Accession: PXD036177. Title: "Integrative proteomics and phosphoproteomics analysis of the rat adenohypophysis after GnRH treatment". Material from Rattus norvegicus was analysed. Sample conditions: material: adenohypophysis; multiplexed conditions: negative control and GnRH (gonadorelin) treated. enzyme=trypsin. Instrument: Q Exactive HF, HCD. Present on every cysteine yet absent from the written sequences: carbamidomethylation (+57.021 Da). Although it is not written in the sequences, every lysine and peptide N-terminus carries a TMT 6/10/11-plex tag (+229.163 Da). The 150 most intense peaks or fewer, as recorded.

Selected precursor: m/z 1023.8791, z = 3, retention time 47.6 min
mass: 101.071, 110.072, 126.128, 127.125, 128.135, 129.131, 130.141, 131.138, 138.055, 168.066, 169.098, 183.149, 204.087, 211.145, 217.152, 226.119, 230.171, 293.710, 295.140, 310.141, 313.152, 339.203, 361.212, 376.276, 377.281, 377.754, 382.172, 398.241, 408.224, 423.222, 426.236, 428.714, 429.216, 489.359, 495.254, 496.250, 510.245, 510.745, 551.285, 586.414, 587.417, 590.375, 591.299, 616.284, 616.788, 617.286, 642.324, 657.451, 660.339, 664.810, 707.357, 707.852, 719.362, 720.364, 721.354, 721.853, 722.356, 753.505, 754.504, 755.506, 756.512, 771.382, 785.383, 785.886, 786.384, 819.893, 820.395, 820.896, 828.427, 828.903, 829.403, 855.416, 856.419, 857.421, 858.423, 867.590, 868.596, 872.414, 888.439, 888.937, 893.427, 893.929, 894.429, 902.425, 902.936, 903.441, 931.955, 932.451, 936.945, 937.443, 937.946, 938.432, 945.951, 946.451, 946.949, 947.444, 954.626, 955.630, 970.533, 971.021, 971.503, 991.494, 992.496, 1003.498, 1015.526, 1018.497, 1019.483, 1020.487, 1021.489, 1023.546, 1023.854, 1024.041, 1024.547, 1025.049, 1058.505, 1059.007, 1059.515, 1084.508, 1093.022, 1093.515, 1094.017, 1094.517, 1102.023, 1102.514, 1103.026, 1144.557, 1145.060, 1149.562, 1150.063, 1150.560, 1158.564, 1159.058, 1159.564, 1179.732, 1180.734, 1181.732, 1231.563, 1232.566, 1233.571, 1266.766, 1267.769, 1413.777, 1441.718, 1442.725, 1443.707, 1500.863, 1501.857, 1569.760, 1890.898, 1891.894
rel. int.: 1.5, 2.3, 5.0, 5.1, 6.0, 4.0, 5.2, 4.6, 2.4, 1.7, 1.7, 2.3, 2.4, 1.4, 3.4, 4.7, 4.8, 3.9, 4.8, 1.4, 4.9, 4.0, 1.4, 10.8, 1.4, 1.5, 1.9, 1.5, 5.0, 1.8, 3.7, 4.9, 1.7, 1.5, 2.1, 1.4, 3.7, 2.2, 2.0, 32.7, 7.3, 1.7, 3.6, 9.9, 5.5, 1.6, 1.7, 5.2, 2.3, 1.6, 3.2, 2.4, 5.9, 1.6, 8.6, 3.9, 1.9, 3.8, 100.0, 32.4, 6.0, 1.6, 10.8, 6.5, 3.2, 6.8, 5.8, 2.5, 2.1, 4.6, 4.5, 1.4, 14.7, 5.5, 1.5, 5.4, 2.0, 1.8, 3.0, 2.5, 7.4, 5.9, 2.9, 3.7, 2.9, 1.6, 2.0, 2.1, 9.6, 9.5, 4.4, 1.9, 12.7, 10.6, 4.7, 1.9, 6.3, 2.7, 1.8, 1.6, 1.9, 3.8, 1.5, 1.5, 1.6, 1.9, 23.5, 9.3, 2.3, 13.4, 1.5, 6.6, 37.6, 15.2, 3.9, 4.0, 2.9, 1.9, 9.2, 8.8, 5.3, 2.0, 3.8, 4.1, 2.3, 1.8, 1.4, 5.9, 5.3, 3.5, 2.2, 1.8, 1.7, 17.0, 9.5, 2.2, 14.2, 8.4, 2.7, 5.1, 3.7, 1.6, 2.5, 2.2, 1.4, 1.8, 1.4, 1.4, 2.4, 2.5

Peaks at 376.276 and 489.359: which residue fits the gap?
Observed difference: 113.083. Matching residue: leucine or isoleucine (L/I). Residue mass: 113.084.

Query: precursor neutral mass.
3068.615 Da, where the mass equals 3 times (m/z − 1.00728).

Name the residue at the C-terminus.
Lysine, K.

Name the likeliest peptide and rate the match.
MTEQHYPDPIQSFSPQSIPAPLK
ID confidence: almost certain

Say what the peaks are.
101.07 (imm Q) | 110.07 (imm H) | 126.13 (tag reporter) | 127.13 (tag reporter) | 128.14 (tag reporter) | 129.13 (tag reporter) | 130.14 (tag reporter) | 131.14 (tag reporter) | 169.10 (internal PA) | 183.15 (internal PI-CO) | 211.15 (internal PI) | 226.12 (internal PQ) | 230.17 (tag ion) | 293.71 (y3^2) | 295.14 (internal SPQ-H2O) | 310.14 (internal PDP) | 313.15 (internal SPQ) | 339.20 (internal PIQ) | 361.21 (b1) | 376.28 (y1) | 377.28 (y1 13C) | 377.75 (y5^2) | 423.22 (internal PDPI) | 426.24 (internal PIQS) | 428.71 (b5^2) | 429.22 (b5^2 13C) | 489.36 (y2) | 510.25 (b6^2) | 510.75 (b6^2 13C) | 551.29 (internal PDPIQ) | 586.41 (y3) | 587.42 (y3 13C) | 590.38 (y9^2) | 591.30 (b3) | 616.28 (b8^2) | 616.79 (b8^2 13C) | 617.29 (b8^2 13C2) | 657.45 (y4) | 660.34 (internal PIQSFS) | 664.81 (b9^2) | 719.36 (b4) | 720.36 (b4 13C) | 721.35 (b10^2) | 721.85 (b10^2 13C) | 722.36 (b10^2 13C2) | 754.50 (y5) | 755.51 (y5 13C) | 756.51 (y5 13C2) | 785.38 (b11^2) | 785.89 (b11^2 13C) | 786.38 (b11^2 13C2) | 819.89 (b12-H2O^2) | 820.40 (b12-H2O^2 13C) | 820.90 (b12-H2O^2 13C2) | 828.43 (a5) | 828.90 (b12^2) | 829.40 (b12^2 13C) | 856.42 (b5) | 857.42 (b5 13C) | 858.42 (b5 13C2) | 867.59 (y6) | 868.60 (y6 13C) | 893.43 (b13-H2O^2) | 893.93 (b13-H2O^2 13C) | 894.43 (b13-H2O^2 13C2) | 902.43 (b13^2) | 936.95 (b14-H2O^2) | 937.44 (b14-H2O^2 13C) | 937.95 (b14-H2O^2 13C2) | 945.95 (b14^2) | 946.45 (b14^2 13C) | 946.95 (b14^2 13C2) | 947.44 (b14^2 13C3) | 954.63 (y7) | 955.63 (y7 13C) | 991.49 (a6) | 992.50 (a6 13C) | 1019.48 (b6) | 1020.49 (b6 13C) | 1021.49 (b6 13C2) | 1058.51 (b16^2) | 1059.01 (b16^2 13C) | 1059.52 (b16^2 13C2) | 1093.02 (b17-H2O^2) | 1093.52 (b17-H2O^2 13C) | 1094.02 (b17-H2O^2 13C2) | 1094.52 (b17-H2O^2 13C3) | 1102.02 (b17^2) | 1149.56 (b18-H2O^2) | 1150.06 (b18-H2O^2 13C) | 1150.56 (b18-H2O^2 13C2) | 1158.56 (b18^2) | 1159.06 (b18^2 13C) | 1159.56 (b18^2 13C2) | 1179.73 (y9) | 1180.73 (y9 13C) | 1181.73 (y9 13C2) | 1231.56 (b8) | 1232.57 (b8 13C) | 1233.57 (b8 13C2) | 1266.77 (y10) | 1267.77 (y10 13C) | 1500.86 (y12) | 1501.86 (y12 13C) | 1569.76 (b11) | 1890.90 (b14) | 1891.89 (b14 13C)

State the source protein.
Phosphoribosylformylglycinamidine synthase (Pfas, D4AB17), residues 149 to 171.

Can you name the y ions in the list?
y1, y2, y3, y4, y5, y6, y7, y9, y10 and y12.

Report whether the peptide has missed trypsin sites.
No missed sites.